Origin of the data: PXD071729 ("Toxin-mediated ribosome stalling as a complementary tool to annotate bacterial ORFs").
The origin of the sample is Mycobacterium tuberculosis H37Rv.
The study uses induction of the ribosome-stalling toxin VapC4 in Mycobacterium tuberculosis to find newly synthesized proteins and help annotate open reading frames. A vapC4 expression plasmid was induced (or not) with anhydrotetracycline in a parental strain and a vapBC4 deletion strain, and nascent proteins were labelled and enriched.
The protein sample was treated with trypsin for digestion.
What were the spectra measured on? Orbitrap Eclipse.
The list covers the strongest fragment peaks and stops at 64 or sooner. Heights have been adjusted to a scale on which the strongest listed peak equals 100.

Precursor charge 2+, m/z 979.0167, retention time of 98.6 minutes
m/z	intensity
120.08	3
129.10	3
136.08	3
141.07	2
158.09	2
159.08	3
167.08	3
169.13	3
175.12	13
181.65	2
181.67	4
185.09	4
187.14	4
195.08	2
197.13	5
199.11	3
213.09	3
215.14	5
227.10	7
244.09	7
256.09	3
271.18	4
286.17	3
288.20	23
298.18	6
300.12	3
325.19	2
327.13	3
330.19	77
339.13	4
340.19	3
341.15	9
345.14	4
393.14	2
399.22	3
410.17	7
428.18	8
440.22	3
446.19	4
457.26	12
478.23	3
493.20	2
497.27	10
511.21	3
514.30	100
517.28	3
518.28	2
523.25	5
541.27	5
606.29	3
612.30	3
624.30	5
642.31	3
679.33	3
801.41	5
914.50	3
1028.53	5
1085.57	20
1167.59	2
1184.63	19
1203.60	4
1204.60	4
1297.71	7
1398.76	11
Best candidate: AGDTTITIVGNLTADPELR
Assignment confidence: confident
Elemental formula: C83H141N23O31; Mass error: +1.3 ppm; From protein: Single-stranded DNA-binding protein (ssb, P9WGD5); Location: 2-20; Stretches of unproven order: A1-D3, T13-D15, P16-E17
Matched peaks:
m/z 158.09: y_1-NH3
m/z 175.12: y_1
m/z 185.09: int DP-CO
m/z 187.14: int TI-CO
m/z 197.13: int TI-H2O
m/z 199.11: int PE-CO
m/z 213.09: int DP
m/z 215.14: int TI
m/z 227.10: int PE
m/z 244.09: b_3
m/z 271.18: y_2-NH3
m/z 288.20: y_2
m/z 327.13: b_4-H2O
m/z 340.19: int PEL
m/z 345.14: b_4
m/z 428.18: b_5-H2O
m/z 446.19: b_5
m/z 497.27: y_4-NH3
m/z 514.30: y_4
m/z 541.27: b_6-H2O
m/z 612.30: y_5-NH3
m/z 642.31: b_7-H2O
m/z 801.41: y_7
m/z 914.50: y_8
m/z 1028.53: y_9
m/z 1085.57: y_10
m/z 1184.63: y_11
m/z 1297.71: y_12
m/z 1398.76: y_13